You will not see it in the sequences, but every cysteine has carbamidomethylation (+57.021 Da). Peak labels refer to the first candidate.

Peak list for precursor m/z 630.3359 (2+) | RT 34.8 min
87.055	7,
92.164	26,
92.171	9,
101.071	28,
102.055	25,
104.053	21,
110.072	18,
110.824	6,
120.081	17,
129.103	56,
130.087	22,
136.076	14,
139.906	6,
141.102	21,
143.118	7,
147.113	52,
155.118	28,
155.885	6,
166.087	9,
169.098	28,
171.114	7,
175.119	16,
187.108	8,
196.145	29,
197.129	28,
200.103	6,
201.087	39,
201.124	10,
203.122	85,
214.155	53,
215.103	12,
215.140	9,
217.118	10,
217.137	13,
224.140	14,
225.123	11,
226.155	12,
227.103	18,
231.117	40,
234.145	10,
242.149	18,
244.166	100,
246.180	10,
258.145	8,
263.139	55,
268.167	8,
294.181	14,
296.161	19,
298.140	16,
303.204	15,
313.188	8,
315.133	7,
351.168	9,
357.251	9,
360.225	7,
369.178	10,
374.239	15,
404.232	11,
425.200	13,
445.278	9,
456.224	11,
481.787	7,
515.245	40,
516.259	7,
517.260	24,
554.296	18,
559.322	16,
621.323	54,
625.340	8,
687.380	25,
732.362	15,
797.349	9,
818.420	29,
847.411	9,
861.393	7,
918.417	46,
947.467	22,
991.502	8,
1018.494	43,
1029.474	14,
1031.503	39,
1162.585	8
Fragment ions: y(1)-H2O+ = 129.103; parent-H2O++ = 621.323; a(2)+ = 214.155; y(1)+ = 147.113; y(10)+ = 1018.494; y(8)+ = 818.420; a(1)+ = 101.071; y(7)+ = 687.380; imm(E) = 102.055; y(1)-NH3+ = 130.087; y(9)+ = 947.467; imm(M) = 104.053; b(3)-NH3+ = 296.161; b(2)+ = 242.149; y(6)+ = 559.322; y(3)+ = 303.204; y(4)+ = 374.239; b(2)-H2O+ = 224.140; b(4)-NH3+ = 425.200; b(2)-NH3+ = 225.123; y(2)+ = 246.180; y(5)+ = 445.278; b(3)+ = 313.188; imm(N) = 87.055; internal AAG = 200.103
Sequence: QLAEMQNAAGVK (90%)
PTMs: none
Chemical formula: C52H90N16O18S
Error: +18.5 ppm
Matched intensity: 36%
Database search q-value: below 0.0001
Residues whose order the peaks leave open: Q1-L2

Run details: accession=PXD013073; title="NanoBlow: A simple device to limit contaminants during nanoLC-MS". The biological source of the sample is Mus musculus. Sample details: material: brain tryptic digest; dose: 100 ng peptide injected. Digestion enzyme: trypsin. Fragmentation was carried out by HCD, with Q Exactive as the instrument.